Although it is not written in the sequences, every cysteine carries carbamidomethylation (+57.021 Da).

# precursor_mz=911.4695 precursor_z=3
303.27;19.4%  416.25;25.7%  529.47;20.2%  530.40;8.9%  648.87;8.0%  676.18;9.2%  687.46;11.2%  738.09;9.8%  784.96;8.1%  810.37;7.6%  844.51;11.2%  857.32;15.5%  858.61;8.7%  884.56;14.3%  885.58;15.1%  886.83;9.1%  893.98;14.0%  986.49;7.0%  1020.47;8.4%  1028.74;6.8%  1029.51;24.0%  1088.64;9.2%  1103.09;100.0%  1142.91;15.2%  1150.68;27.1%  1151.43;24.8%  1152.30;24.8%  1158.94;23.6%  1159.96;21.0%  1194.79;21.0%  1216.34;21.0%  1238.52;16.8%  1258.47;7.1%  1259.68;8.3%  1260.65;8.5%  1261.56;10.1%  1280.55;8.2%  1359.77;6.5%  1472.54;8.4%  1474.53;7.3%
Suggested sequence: ASVSSPFPEGSLVTLNCETNLLLQR (prob. 0.99)
Chemical formula: C118H194N32O40S | Monoisotopic mass: 2731.3851 Da | From protein: High affinity immunoglobulin gamma Fc receptor I (Fcgr1, P26151) | Species: Mus musculus
Ions assigned: {"303.27": "y2", "416.25": "y3", "529.47": "y4", "530.40": "y4 isotope", "676.18": "b7", "687.46": "y11++", "738.09": "y12++", "784.96": "b16-H2O++", "884.56": "b9-H2O", "986.49": "y8", "1028.74": "b11-H2O", "1029.51": "y18++ or b11-NH3", "1151.43": "y20++", "1194.79": "y21++", "1238.52": "y22++", "1258.47": "b13", "1260.65": "y10", "1359.77": "b14"}

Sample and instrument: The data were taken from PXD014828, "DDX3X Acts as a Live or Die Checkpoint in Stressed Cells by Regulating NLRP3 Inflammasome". Taxonomy: Mus musculus. Conditions of this sample: material: bone marrow-derived macrophages; extract: antibody immunoprecipitate, in-gel trypsin/LysC digest. The enzyme used for digestion was trypsin. The measurements were made on Q Exactive. Fragment m/z values are accurate only to about 0.5.